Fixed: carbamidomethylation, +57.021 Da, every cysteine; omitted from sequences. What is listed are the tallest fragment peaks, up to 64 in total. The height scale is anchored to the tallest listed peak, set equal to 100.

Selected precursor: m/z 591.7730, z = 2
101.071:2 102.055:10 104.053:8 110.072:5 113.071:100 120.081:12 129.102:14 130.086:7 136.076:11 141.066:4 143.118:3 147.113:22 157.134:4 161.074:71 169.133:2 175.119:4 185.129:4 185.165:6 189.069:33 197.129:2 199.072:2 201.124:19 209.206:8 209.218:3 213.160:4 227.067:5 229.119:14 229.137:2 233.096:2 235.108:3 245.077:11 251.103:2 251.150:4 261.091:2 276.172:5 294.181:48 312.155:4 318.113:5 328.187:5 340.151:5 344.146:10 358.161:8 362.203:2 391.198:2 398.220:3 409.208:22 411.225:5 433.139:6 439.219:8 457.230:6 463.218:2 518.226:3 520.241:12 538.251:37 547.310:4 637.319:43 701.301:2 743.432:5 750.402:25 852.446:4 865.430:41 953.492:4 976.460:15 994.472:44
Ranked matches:
- GMQ[Deamidated]DLVEDFK (firm, 99%)
Formula: C51H79N11O19S
Calculated monoisotopic mass: 1181.5274 Da
Explained intensity: 72%
Bond coverage: 8 of 9
Species: Homo sapiens
Observed mass: 1181.531 Da
Stretches of unproven order: G1-M2
What each peak is: 147.113 y1; 294.181 y2; 409.208 y3; 538.251 y4; 637.319 y5; 750.402 y6; 865.430 y7; 994.472 y8; 189.069 b2; 318.113 b3; 433.139 b4; 129.102 y1-H2O; 130.086 y1-NH3; 276.172 y2-H2O; 391.198 y3-H2O; 520.241 y4-H2O; 976.460 y8-H2O; 161.074 a2; 185.165 internal LV-CO; 201.124 internal DL-CO; 213.160 internal LV; 229.119 internal DL; 233.096 internal MQ[Deamidated]-CO; 245.077 internal Q[Deamidated]D; 261.091 internal MQ[Deamidated]; 328.187 internal DLV; 344.146 internal VED; 358.161 internal Q[Deamidated]DL; 457.230 internal Q[Deamidated]DLV; 102.055 imm. E; 104.053 imm. M; 120.081 imm. F

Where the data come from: The sample analysed here came from Homo sapiens. Sample conditions: material: stimulated saliva; extract: LysC and trypsin digest; method: nano-LC C18 reversed phase, Q Exactive HF, top12 DDA HCD. Protease used: trypsin. Fragmentation was done with HCD.